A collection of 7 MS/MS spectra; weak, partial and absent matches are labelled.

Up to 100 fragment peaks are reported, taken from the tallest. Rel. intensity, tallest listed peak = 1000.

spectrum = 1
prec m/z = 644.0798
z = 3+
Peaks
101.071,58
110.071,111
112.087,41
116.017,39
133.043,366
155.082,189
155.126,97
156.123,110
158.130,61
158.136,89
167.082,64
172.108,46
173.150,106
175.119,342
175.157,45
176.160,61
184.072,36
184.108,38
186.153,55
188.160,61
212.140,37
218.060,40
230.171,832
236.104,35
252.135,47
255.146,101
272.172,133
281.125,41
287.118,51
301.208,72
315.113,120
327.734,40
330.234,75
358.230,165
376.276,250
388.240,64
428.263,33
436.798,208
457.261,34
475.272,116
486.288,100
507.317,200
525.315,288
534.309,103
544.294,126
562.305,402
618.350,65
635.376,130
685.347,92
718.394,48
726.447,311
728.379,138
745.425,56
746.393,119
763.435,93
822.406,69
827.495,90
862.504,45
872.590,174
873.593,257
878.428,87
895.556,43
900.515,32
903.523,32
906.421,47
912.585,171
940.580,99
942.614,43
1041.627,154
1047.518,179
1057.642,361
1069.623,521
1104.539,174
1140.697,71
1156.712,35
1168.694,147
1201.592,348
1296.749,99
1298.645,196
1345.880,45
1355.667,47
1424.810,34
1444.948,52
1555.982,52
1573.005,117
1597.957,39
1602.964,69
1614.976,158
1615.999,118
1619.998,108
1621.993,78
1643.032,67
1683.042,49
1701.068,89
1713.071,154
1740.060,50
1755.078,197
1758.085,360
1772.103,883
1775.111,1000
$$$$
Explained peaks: y1 +R 175.119 | y5 872.590 | y5 2+ 436.798 | b1 +[+229.1629]-Q 358.230 | b2 +Q 486.288 | b4 +VK[+229.1629] 942.614 | b5 +D 1057.642 | b6 +V 1156.712 | a1 330.234 | imm(Q) 101.071 | imm(R-NH3) 112.087 | whole tag 230.171 | y5 isotope 873.593
Shortlist:
#1 [+229.1629]-QQVK[+229.1629]DVQK[+229.1629]LR selected as M+1 70%

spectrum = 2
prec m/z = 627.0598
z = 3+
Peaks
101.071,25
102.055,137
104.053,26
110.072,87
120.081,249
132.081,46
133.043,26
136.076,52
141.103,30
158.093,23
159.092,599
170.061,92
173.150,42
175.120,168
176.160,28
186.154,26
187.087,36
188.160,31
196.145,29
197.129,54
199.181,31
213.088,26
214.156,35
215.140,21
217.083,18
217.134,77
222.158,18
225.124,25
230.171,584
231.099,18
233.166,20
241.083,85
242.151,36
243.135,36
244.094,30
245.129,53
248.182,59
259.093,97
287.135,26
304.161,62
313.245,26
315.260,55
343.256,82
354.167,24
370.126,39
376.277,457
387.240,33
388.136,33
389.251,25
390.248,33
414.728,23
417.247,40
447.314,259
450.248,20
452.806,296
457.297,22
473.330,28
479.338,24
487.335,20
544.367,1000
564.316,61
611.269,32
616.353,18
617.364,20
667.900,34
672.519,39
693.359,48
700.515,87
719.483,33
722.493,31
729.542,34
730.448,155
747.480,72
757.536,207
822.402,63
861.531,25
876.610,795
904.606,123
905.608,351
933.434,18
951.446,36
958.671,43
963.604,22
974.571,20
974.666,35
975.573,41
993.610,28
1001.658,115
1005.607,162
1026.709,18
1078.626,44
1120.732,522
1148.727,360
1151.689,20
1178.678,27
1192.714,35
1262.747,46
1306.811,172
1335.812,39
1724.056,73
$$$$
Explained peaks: y1 +K[+229.1629] 376.277 | y2 +A 447.314 | y3 +P 544.367 | y4 +W 730.448 | y6 +PF 974.571 | b1 +[+229.1629]-L 343.256 | b2 +K[+229.1629] 700.515 | b3 +G 757.536 | b4 +F 904.606 | b4 2+ 452.806 | b5 +P 1001.658 | b6 +F 1148.727 | a1 315.260 | a2 672.519 | a3 729.542 | a4 876.610 | a6 1120.732 | internal-FP-CO 217.134 | internal-FP 245.129 | imm(F) 120.081 | imm(W) 159.092 | whole tag 230.171 | b4 isotope 905.608 | y6 isotope 975.573
Shortlist:
#1 [+229.1629]-LK[+229.1629]GFPFWPAK[+229.1629] selected as M+1 99%
Chemical formula: C86[13C]12H147N16[15N]3O17
Monoisotopic mass: 1877.1536 Da
Matched intensity: 67%

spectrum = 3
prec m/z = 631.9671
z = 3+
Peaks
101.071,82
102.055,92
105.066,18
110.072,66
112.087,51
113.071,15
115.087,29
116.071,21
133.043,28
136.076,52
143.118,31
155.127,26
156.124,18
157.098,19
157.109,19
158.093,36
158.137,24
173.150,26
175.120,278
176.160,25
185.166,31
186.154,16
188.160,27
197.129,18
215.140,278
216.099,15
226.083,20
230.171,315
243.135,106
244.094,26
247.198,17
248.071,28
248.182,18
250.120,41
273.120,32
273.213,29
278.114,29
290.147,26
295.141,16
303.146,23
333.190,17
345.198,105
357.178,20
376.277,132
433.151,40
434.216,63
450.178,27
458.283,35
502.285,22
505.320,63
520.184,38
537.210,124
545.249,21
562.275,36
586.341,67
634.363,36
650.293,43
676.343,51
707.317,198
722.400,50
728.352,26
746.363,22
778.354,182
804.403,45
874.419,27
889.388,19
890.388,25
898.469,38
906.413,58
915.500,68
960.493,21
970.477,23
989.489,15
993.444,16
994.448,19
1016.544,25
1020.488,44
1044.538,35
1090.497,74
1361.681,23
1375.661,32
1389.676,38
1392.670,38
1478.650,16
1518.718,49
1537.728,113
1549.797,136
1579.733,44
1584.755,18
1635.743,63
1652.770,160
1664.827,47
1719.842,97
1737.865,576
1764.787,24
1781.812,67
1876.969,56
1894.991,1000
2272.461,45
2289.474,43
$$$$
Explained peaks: y1 +R 175.120 | y2 +D 290.147 | y3 +C[+57.0215] 450.178 | y4 +S 537.210 | y5 +L 650.293 | y6 +G 707.317 | y7 +A 778.354 | y8 +Q 906.413 | y9 +S 993.444 | y10 +P 1090.497 | y13 +YRQ 1537.728 | b2 +LE 243.135 | b3 +N 357.178 | b5 +YR 676.343 | b6 +Q 804.403 | y1-H2O 157.109 | y1-NH3 158.093 | y2-NH3 273.120 | y3-NH3 433.151 | y4-NH3 520.184 | y8-NH3 889.388 | b8-H2O 970.477 | a2 215.140 | internal-NYR 434.216 | internal-NYRQ 562.275 | imm(Q) 101.071 | imm(E) 102.055 | imm(R-NH3) 112.087 | imm(C(cam)) 133.043 | imm(Y) 136.076 | y9 isotope 994.448
Shortlist:
#1 LENYRQPSQAGLSC[+57.0215]DR 99%
Chemical formula: C77H124N26O28S
Monoisotopic mass: 1892.8799 Da
Matched intensity: 34%

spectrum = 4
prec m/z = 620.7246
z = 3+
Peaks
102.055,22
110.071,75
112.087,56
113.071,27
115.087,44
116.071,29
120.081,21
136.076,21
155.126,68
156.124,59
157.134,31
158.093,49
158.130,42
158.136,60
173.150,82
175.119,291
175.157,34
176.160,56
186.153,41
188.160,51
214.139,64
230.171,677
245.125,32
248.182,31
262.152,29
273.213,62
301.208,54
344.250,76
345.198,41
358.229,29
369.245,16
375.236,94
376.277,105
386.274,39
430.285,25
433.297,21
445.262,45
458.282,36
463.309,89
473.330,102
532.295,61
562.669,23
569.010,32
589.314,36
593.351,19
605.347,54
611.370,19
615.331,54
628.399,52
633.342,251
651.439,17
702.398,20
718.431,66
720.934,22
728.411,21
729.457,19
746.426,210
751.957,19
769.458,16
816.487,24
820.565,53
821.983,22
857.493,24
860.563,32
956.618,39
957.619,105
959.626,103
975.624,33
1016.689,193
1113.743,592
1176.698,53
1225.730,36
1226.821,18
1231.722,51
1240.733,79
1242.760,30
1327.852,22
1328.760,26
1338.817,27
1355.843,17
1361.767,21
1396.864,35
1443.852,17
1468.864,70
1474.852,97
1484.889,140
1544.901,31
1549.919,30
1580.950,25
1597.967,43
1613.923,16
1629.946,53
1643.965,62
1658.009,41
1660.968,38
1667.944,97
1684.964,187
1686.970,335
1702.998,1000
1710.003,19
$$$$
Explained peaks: y1 +K[+229.1629] 376.277 | y2 +S 463.309 | y3 +K[+229.1629] 820.565 | y5 +PV 1016.689 | y6 +P 1113.743 | y7 +L 1226.821 | b1 +[+229.1629]-A 301.208 | b2 +G 358.229 | b3 +S 445.262 | b4 +S 532.295 | b5 +T 633.342 | b6 +L 746.426 | b10 1396.864 | b5-H2O 615.331 | b6-H2O 728.411 | a1 273.213 | a5 605.347 | a6 718.431 | internal-PPVK[+229.1629] 651.439 | whole tag 230.171
Shortlist:
#1 [+229.1629]-AGSSTLPPVK[+229.1629]SK[+229.1629] selected as M+1 99%
Chemical formula: C75[13C]12H150N17[15N]3O23
Monoisotopic mass: 1858.1496 Da
Matched intensity: 35%

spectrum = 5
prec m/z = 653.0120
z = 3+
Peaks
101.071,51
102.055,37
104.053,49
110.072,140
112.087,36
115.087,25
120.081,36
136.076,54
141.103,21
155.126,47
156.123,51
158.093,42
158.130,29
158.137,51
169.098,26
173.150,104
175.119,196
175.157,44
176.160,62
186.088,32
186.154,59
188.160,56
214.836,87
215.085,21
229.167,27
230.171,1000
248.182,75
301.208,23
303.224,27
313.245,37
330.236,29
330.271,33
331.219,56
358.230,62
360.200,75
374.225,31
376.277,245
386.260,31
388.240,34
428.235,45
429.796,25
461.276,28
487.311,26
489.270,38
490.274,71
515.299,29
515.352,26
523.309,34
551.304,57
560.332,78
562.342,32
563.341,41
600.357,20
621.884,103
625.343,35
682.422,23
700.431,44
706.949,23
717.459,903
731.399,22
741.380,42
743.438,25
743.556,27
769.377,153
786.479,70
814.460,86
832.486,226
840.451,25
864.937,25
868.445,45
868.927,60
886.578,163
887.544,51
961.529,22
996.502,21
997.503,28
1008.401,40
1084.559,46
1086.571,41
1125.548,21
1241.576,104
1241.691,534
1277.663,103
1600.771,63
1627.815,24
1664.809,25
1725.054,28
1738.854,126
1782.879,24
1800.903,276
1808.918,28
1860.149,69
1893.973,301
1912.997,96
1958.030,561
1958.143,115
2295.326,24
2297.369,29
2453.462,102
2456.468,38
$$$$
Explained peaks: y1 +K[+229.1629] 376.277 | y4 +GQR 717.459 | y5 +N[+0.9840] 832.486 | y6 +E 961.529 | b1 +[+229.1629]-T 331.219 | b2 +G 388.240 | b3 +Y 551.304 | b5 +SM 769.377 | b6 +V 868.445 | b7 +Q 996.502 | b8 +E 1125.548 | y2-NH3 515.352 | y4-NH3 700.431 | a1 303.224 | a3 523.309 | a5 741.380 | a6 840.451 | imm(Q) 101.071 | imm(E) 102.055 | imm(M) 104.053 | imm(R-NH3) 112.087 | imm(Y) 136.076 | whole tag 230.171
Shortlist:
#1 [+229.1629]-TGYSMVQEN[+0.9840]GQRK[+229.1629] 99%
Chemical formula: C77[13C]8H139N21[15N]2O27S
Monoisotopic mass: 1956.0141 Da
Matched intensity: 37%

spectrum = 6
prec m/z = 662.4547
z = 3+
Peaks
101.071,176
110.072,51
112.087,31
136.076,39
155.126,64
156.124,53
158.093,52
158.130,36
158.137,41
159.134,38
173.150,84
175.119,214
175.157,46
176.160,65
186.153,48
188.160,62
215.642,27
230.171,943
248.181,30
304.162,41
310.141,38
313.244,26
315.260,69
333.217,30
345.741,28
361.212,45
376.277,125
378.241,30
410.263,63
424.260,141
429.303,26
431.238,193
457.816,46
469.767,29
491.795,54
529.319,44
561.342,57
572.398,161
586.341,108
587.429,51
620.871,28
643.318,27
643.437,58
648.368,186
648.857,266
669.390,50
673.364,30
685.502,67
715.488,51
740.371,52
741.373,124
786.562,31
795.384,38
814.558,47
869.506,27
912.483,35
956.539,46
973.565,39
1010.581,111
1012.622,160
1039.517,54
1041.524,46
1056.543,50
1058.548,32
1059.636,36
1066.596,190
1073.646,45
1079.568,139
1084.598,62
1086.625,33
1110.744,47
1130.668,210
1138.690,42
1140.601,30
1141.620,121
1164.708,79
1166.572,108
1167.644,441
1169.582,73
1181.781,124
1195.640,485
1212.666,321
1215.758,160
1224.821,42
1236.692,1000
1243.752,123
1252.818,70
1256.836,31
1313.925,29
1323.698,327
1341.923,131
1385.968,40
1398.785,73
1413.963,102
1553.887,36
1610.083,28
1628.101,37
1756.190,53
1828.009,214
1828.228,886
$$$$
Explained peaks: y1 +K[+229.1629] 376.277 | y3 +PV 572.398 | y4 +A 643.437 | b1 +[+229.1629]-K[+229.1629] 587.429 | b2 +Q 715.488 | b3 +V 814.558 | b6 +VAK[+229.1629] 1341.923 | a3 786.562 | a6 1313.925 | imm(Q) 101.071 | whole tag 230.171
Shortlist:
#1 [+229.1629]-K[+229.1629]QVVAK[+229.1629]APVK[+229.1629] selected as M+1 75%

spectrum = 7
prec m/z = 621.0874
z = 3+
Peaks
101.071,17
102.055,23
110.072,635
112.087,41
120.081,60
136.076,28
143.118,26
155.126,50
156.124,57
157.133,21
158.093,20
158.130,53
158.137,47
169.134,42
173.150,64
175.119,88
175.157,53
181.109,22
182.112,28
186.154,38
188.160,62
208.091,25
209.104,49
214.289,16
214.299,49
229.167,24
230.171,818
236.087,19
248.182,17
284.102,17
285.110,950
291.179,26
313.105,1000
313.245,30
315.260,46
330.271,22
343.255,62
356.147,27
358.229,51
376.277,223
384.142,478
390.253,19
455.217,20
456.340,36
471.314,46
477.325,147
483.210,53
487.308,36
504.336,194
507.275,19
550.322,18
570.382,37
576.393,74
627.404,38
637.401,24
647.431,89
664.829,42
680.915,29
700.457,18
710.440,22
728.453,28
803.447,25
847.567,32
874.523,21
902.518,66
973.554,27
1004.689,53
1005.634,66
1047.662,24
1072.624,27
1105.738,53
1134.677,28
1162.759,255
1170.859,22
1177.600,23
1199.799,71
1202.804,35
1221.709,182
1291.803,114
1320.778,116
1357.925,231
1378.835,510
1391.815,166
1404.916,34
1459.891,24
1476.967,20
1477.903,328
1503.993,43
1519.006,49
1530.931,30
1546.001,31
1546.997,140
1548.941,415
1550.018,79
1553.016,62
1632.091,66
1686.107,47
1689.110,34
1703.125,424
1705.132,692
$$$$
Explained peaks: y1 +K[+229.1629] 376.277 | y2 +Q 504.336 | y5 +K[+229.1629]AD 1047.662 | y6 +K[+229.1629] 1404.916 | b1 +[+229.1629]-L 343.255 | b2 +I 456.340 | b4 +K[+229.1629]K[+229.1629] 1170.859 | y2-NH3 487.308 | a1 315.260 | imm(Q) 101.071 | whole tag 230.171
Shortlist:
#1 [+229.1629]-LIK[+229.1629]K[+229.1629]ADQK[+229.1629] selected as M+1 85%
Chemical formula: C74[13C]16H158N16[15N]4O20
Monoisotopic mass: 1859.2379 Da
Matched intensity: 14%

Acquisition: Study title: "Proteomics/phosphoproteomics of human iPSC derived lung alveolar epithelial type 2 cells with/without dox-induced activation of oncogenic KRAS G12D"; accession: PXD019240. The sample comes from Homo sapiens. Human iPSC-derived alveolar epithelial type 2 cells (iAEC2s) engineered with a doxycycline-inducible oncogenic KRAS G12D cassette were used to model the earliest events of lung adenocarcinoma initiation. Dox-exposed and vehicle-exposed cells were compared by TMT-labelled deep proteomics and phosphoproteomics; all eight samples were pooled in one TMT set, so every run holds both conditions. Digested with trypsin. MS instrument: Q Exactive HF-X. Peaks come from MaxQuant's processed lists, in which most multiply charged fragments are given as 1+.